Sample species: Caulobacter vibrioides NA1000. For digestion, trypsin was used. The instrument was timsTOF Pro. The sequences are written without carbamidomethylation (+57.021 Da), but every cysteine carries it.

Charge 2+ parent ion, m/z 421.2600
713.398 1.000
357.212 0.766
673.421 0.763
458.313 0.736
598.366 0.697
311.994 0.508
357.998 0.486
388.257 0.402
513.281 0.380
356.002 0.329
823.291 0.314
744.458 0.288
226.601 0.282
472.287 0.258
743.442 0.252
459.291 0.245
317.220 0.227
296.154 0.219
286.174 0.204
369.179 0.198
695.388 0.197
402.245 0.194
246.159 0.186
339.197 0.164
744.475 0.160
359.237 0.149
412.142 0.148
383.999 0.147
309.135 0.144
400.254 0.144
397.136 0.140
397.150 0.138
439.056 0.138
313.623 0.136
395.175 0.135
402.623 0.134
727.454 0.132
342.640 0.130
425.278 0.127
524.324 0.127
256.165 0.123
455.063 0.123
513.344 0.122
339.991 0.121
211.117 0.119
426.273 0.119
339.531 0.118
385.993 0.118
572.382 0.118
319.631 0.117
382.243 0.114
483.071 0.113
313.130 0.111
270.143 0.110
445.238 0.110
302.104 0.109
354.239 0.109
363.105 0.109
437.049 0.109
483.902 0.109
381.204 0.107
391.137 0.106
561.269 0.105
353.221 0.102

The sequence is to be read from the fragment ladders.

The precursor has m/z 421.2600 and charge 2+, which gives a neutral mass of 840.505 Da.

Reading the y ions from the C-terminus, with water plus a proton (19.018) as the start:
y 317.220: +298.202 = a gap, left open
y 388.257: +71.037 = A
y 459.291: +71.034 = A
y 572.382: +113.091 = L/I
y 673.421: +101.039 = T
y 744.458: +71.037 = A
The whole peptide (MH+) lies 97.05 above the last y ion, matching P

From these steps alone: PATLAA(298.202 Da). Read L as L or I.

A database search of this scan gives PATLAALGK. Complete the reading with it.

- LGK: calculated 298.200, observed 298.202
Whole peptide: calculated 840.507 Da, measured 840.505.

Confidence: 99%
Labelled peaks: {"y3+": 317.220, "y4+": 388.257, "y5+": 459.291, "y6+": 572.382, "y7+": 673.421, "y8+": 744.458, "b3+": 270.143}